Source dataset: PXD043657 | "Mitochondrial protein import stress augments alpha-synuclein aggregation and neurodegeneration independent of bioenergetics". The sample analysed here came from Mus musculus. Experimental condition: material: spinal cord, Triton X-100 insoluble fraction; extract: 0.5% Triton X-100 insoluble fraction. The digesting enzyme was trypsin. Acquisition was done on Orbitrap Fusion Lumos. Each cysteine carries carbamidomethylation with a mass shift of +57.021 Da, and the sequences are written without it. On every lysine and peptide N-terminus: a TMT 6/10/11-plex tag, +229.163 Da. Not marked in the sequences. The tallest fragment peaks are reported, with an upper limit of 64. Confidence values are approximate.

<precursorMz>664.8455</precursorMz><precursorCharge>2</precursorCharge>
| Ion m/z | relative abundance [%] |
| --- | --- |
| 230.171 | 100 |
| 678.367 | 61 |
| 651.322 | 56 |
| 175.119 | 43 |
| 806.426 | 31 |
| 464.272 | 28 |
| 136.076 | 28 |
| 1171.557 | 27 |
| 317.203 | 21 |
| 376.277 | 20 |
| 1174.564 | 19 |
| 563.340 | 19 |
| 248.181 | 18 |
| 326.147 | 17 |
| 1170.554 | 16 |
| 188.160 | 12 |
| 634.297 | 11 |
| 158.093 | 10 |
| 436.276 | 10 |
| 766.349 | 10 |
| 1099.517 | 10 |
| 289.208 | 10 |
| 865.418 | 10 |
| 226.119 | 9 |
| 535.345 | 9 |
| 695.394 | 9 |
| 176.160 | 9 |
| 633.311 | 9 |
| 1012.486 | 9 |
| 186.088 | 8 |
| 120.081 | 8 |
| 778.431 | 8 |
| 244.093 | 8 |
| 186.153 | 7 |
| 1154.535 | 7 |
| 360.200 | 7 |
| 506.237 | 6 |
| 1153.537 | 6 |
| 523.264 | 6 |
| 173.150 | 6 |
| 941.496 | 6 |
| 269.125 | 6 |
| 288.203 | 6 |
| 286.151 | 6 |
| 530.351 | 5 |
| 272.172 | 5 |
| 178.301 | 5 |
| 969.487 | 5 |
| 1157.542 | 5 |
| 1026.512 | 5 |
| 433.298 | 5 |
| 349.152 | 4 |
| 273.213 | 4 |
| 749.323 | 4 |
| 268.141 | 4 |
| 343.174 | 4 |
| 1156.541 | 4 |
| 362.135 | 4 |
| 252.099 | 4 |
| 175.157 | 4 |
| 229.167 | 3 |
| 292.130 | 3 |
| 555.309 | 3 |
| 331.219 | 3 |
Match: SFVDQYGQR - firm
Chemical formula: C56[13C]4H90N15[15N]O18
Bond coverage: 8 of 8
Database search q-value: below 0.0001
From protein: Calbindin (Calb1, P12658)
Organism: Mus musculus
Measured neutral mass: 1327.676 Da
Fragment matches: 175.119 -> y1 +R; 360.200 -> y3 +GQ; 523.264 -> y4 +Y; 651.322 -> y5 +Q; 766.349 -> y6 +D; 865.418 -> y7 +V; 1012.486 -> y8 +F; 317.203 -> b1 +S; 464.272 -> b2 +F; 563.340 -> b3 +V; 678.367 -> b4 +D; 806.426 -> b5 +Q; 969.487 -> b6 +Y; 1026.512 -> b7 +G; 158.093 -> y1-NH3; 286.151 -> y2-NH3; 343.174 -> y3-NH3; 506.237 -> y4-NH3; 634.297 -> y5-NH3; 749.323 -> y6-NH3; 289.208 -> a1; 436.276 -> a2; 535.345 -> a3; 778.431 -> a5; 941.496 -> a6; 186.088 -> internal GQ; 244.093 -> internal DQ; 292.130 -> internal QY; 349.152 -> internal QYG; 120.081 -> immonium F; 136.076 -> immonium Y; 230.171 -> intact tag